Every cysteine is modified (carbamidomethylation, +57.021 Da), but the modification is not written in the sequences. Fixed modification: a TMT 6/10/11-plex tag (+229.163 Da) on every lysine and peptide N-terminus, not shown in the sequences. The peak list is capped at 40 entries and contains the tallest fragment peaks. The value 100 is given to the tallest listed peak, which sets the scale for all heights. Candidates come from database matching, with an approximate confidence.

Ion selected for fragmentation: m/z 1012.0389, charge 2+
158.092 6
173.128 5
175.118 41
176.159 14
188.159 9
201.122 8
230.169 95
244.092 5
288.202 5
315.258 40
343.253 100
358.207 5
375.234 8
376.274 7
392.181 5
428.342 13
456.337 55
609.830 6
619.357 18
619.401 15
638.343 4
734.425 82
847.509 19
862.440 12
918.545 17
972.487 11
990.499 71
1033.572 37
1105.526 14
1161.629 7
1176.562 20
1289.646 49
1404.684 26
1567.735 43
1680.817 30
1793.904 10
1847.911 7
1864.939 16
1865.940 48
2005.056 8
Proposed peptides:
- LIYDLADQGGEMLSLR (0.99)
PTMs: only the fixed ones; Elemental formula: C86[13C]4H148N21[15N]O28S; Precursor error: -1.3 ppm; Intensity explained: 87%; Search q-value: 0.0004; Species: Nematostella vectensis; Order not fixed by the main ion series: G9-E11, M12-L13
Annotated peaks:
- 175.118: y1
- 288.202: y2
- 375.234: y3
- 619.357: y5
- 862.440: y8
- 990.499: y9
- 1105.526: y10
- 1176.562: y11
- 1289.646: y12
- 1404.684: y13
- 1567.735: y14
- 1680.817: y15
- 343.253: b1
- 456.337: b2
- 619.401: b3
- 734.425: b4
- 847.509: b5
- 918.545: b6
- 1033.572: b7
- 1161.629: b8
- 158.092: y1-NH3
- 358.207: y3-NH3
- 972.487: y9-H2O
- 315.258: a1
- 428.342: a2
- 173.128: int. LS-CO
- 201.122: int. LS
- 244.092: int. DQ
- 392.181: int. IYD
- 230.169: cleaved tag

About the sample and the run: Organism(s): Nematostella vectensis. Experimental condition: material: decellularized mesoglea (extracellular matrix). Proteins were proteolysed with trypsin. Instrument: Q Exactive.